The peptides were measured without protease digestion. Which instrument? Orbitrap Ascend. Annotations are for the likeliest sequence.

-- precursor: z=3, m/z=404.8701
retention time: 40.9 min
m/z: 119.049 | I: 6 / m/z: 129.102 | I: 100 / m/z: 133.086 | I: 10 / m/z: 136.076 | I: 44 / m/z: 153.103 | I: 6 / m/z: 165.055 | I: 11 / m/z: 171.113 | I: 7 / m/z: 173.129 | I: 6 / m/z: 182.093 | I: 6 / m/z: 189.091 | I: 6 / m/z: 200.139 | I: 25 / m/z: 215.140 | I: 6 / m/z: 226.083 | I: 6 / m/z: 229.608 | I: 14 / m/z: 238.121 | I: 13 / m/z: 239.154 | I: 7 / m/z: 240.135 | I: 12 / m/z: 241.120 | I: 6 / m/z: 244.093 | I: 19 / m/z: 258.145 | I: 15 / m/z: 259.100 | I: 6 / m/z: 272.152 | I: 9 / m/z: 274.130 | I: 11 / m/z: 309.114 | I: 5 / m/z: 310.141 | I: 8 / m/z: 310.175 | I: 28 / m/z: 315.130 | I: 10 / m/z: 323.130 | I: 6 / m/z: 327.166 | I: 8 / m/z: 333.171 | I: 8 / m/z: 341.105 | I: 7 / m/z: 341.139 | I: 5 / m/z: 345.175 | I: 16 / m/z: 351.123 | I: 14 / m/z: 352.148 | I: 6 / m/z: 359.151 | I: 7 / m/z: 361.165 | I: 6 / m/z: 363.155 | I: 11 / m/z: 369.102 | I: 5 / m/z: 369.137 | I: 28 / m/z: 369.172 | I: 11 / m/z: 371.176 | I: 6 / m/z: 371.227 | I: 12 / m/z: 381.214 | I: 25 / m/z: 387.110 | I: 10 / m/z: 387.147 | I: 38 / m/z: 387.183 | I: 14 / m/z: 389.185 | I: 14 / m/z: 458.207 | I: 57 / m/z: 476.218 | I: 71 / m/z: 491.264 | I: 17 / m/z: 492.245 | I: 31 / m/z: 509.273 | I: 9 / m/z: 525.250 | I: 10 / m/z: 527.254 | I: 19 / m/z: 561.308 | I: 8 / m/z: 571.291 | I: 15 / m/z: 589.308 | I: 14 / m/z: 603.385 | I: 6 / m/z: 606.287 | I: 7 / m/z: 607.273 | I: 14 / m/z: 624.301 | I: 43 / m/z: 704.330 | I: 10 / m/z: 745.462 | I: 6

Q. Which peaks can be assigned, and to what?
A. y2 (310.175) | y3 (381.214) | y4 (509.273) | y5 (624.301) | b2 (258.145) | b3 (389.185) | b4 (476.218) | b5 (589.308) | b6 (704.330) | y4-H2O (491.264) | y4-NH3 (492.245) | y5-H2O (606.287) | y5-NH3 (607.273) | b2-H2O (240.135) | b2-NH3 (241.120) | b3-H2O (371.176) | b4-H2O (458.207) | b4-H2O++ (229.608) | b5-H2O (571.291) | a5 (561.308) | internal-AK (200.139) | internal-DQ (244.093) | internal-DQA (315.130) | imm(Y) (136.076)

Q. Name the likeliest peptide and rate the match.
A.
  KEMSIDQAKY	confident

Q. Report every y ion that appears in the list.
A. y2, y3, y4 and y5.

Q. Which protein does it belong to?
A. Solute carrier family 12 member 2 (SLC12A2, P55011), residues 833 to 842.